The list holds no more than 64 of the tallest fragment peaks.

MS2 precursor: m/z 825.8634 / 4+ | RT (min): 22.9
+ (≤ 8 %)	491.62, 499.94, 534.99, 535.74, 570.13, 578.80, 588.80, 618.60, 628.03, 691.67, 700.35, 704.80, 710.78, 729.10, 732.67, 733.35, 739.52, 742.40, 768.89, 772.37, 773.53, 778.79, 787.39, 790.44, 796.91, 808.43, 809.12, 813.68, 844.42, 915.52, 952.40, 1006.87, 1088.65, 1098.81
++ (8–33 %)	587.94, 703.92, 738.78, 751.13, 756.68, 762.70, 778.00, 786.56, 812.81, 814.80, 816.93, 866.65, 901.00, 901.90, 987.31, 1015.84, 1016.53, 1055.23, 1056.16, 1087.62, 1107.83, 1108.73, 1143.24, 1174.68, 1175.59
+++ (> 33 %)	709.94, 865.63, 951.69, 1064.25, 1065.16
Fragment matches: b12^2+ or y10^2+ 587.94; y21^3+ 709.94; b16^2+ 751.13; y23^3+ 762.70; b17^2+ 786.56; b8 844.42; y16^2+ 865.63; y17^2+ 901.00; y18^2+ 951.69; y19^2+ 987.31; y20^2+ 1015.84; b10 1016.53; b23-H2O^2+ or y21-H2O^2+ 1055.23; y21^2+ or b23^2+ 1064.25; y9 or b11 1087.62; y22^2+ or b24^2+ 1107.83; y23^2+ 1143.24; y10 or b12 1174.68
Putative IDs:
- RSENANGDATASPGATAGENPASSGDWASHMQR (0.90)
Mods: none | Theoretical neutral mass: 3299.4246 Da | Error: -0.0 ppm | Species: Trypanosoma brucei | Measured neutral mass: 3299.424 Da

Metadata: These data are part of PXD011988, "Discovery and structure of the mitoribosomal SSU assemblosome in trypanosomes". Material from Trypanosoma brucei brucei TREU927 was analysed. Conditions of this sample: strain: TREU927; material: affinity-purified mitoribosomal small subunit assembly intermediate. Digested with trypsin. Acquisition instrument: LTQ Orbitrap Elite. Low-resolution MS/MS; allow 0.5 m/z on fragment masses.